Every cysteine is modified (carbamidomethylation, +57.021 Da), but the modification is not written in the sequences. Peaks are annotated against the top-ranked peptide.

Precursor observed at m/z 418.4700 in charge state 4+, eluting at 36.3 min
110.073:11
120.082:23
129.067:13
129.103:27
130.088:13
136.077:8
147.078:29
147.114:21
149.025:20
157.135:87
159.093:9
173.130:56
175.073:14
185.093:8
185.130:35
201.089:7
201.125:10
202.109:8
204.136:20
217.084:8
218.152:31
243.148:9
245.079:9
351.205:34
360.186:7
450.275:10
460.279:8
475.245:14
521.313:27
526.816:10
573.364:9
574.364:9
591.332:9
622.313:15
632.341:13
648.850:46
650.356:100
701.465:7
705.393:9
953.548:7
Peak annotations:
110.07: imm(H)
129.10: y1-H2O
130.09: y1-NH3
147.08: a2
147.11: y1
175.07: b2
201.13: y2-NH3
218.15: y2
460.28: y4
526.82: y9++
573.36: y5
591.33: y10++
648.85: y11++
701.47: y6
705.39: y12++
953.55: y8
Possible identities:
- SSSLDEVDHKILEAK [0.90]
Calculated mass: 1669.8523 Da | Precursor mass error: -0.8 ppm | Bonds covered: 11 of 14 | Observed mass: 1669.851 Da | Residues whose order the peaks leave open: D8-H9, L12-E13

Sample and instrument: The sample was taken from Homo sapiens. Peptide fragmentation: HCD.